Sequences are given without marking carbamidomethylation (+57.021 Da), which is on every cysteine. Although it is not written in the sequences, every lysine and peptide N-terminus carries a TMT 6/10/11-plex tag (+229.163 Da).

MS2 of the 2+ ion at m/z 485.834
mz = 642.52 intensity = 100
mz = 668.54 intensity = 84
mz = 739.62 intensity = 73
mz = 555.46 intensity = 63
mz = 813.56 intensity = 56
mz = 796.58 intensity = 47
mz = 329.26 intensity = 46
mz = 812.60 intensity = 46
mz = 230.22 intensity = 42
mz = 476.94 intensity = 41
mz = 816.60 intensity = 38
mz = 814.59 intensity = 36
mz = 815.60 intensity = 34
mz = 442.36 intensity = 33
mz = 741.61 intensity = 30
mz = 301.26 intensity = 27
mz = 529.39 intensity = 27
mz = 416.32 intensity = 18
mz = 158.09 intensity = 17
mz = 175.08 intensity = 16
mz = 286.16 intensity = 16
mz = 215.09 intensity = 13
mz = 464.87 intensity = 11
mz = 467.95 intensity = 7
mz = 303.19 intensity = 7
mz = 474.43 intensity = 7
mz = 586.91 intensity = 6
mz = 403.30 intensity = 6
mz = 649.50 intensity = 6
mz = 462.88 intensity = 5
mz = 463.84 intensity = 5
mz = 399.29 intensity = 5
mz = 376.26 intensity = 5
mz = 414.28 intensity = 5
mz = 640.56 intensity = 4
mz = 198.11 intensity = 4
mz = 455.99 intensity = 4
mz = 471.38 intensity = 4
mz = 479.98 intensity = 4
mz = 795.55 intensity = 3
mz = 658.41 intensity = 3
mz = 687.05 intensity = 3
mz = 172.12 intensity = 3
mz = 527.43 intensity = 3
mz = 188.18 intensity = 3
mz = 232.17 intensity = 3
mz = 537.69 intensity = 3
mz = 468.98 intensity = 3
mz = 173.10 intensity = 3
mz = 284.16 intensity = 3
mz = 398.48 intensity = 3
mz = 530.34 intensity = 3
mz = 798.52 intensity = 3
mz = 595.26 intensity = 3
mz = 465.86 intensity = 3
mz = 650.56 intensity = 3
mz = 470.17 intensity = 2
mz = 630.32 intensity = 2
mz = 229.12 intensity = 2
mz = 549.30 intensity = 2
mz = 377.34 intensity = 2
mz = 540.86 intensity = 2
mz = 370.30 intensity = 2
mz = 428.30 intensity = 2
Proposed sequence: VLLLAGR (prob. 99%)
Modified residues: only the fixed ones
Theoretical neutral mass: 969.6538 Da
Cleavages seen: 6 of 6
Protein match: Major centromere autoantigen B (CENPB, P07199)
Residues the ladder does not order: none
Fragment assignments:
mz = 642.52 intensity = 100 ann = y6
mz = 668.54 intensity = 84 ann = b4
mz = 739.62 intensity = 73 ann = b5
mz = 555.46 intensity = 63 ann = b3
mz = 813.56 intensity = 56 ann = ?
mz = 796.58 intensity = 47 ann = b6
mz = 329.26 intensity = 46 ann = b1
mz = 812.60 intensity = 46 ann = ?
mz = 230.22 intensity = 42 ann = ?
mz = 476.94 intensity = 41 ann = precursor-H2O(2+)
mz = 816.60 intensity = 38 ann = ?
mz = 814.59 intensity = 36 ann = ?
mz = 815.60 intensity = 34 ann = ?
mz = 442.36 intensity = 33 ann = b2
mz = 741.61 intensity = 30 ann = ?
mz = 301.26 intensity = 27 ann = a1
mz = 529.39 intensity = 27 ann = y5
mz = 416.32 intensity = 18 ann = y4
mz = 158.09 intensity = 17 ann = y1-NH3
mz = 175.08 intensity = 16 ann = y1
mz = 286.16 intensity = 16 ann = y3-NH3
mz = 215.09 intensity = 13 ann = y2-NH3
mz = 464.87 intensity = 11 ann = ?
mz = 467.95 intensity = 7 ann = ?
mz = 303.19 intensity = 7 ann = y3
mz = 474.43 intensity = 7 ann = ?
mz = 586.91 intensity = 6 ann = ?
mz = 403.30 intensity = 6 ann = ?
mz = 649.50 intensity = 6 ann = ?
mz = 462.88 intensity = 5 ann = ?
mz = 463.84 intensity = 5 ann = ?
mz = 399.29 intensity = 5 ann = y4-NH3
mz = 376.26 intensity = 5 ann = ?
mz = 414.28 intensity = 5 ann = a2
mz = 640.56 intensity = 4 ann = a4
mz = 198.11 intensity = 4 ann = ?
mz = 455.99 intensity = 4 ann = ?
mz = 471.38 intensity = 4 ann = ?
mz = 479.98 intensity = 4 ann = ?
mz = 795.55 intensity = 3 ann = ?
mz = 658.41 intensity = 3 ann = ?
mz = 687.05 intensity = 3 ann = ?
mz = 172.12 intensity = 3 ann = ?
mz = 527.43 intensity = 3 ann = a3
mz = 188.18 intensity = 3 ann = ?
mz = 232.17 intensity = 3 ann = y2
mz = 537.69 intensity = 3 ann = ?
mz = 468.98 intensity = 3 ann = ?
mz = 173.10 intensity = 3 ann = ?
mz = 284.16 intensity = 3 ann = ?
mz = 398.48 intensity = 3 ann = ?
mz = 530.34 intensity = 3 ann = y5 13C
mz = 798.52 intensity = 3 ann = ?
mz = 595.26 intensity = 3 ann = ?
mz = 465.86 intensity = 3 ann = ?
mz = 650.56 intensity = 3 ann = ?
mz = 470.17 intensity = 2 ann = ?
mz = 630.32 intensity = 2 ann = ?
mz = 229.12 intensity = 2 ann = ?
mz = 549.30 intensity = 2 ann = ?
mz = 377.34 intensity = 2 ann = ?
mz = 540.86 intensity = 2 ann = ?
mz = 370.30 intensity = 2 ann = ?
mz = 428.30 intensity = 2 ann = ?

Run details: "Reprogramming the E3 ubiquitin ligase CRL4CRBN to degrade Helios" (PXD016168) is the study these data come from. Sample organism: Homo sapiens. Recorded for this sample: run type: fraction series; strain: Jurkat; material: cells; health: T-cell acute lymphoblastic leukemia cell line; time: 4 hours; tmt channels: vehicle (DMSO) x3, ALV1 1 µM, ALV2 1 µM; fraction: 10. Protease used: trypsin. Mass spectrometer: Orbitrap Fusion Lumos. Fragmentation method: CID. The fragment scans are low resolution (about ±0.5 m/z).